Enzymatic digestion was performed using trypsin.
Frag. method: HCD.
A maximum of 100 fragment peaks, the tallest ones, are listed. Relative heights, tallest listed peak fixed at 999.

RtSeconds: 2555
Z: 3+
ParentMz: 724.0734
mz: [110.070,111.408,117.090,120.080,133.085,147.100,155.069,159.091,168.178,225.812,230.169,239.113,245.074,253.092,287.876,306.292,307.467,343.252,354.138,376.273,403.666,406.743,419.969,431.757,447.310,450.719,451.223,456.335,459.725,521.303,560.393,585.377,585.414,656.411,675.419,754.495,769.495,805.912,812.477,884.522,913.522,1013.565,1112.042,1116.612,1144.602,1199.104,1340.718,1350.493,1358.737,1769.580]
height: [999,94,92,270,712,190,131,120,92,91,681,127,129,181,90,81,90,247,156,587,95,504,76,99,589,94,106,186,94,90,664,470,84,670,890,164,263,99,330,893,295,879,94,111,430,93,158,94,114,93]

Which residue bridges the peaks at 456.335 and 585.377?
The distance between the peaks is 129.042, which fits the residue mass of glutamate (E), 129.043.

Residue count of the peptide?
Residues: 15.

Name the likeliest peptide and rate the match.
  (+229.16)-LLEALDEMLTHDIAK(+229.16) | 99%

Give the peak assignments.
imm H	110.070
tag ion	230.169
TH internal	239.113
DE internal	245.074
HD internal	253.092
b1	343.252
THD internal	354.138
y1	376.273
y5++	406.743
y2	447.310
b2	456.335
y3	560.393
b3	585.377
b4	656.411
y4	675.419
b5	769.495
b12++	805.912
y5	812.477
b6	884.522
y6	913.522
b7	1013.565
a8	1116.612
b8	1144.602
b10-H2O	1340.718
b10	1358.737

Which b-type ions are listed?
b1, b2, b3, b4, b5, b6, b7, b8, b10 and b12.

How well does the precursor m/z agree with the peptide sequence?
Using the theoretical m/z of 724.0780, one obtains an error of -6.3 ppm.

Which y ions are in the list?
y1, y2, y3, y4, y5 and y6.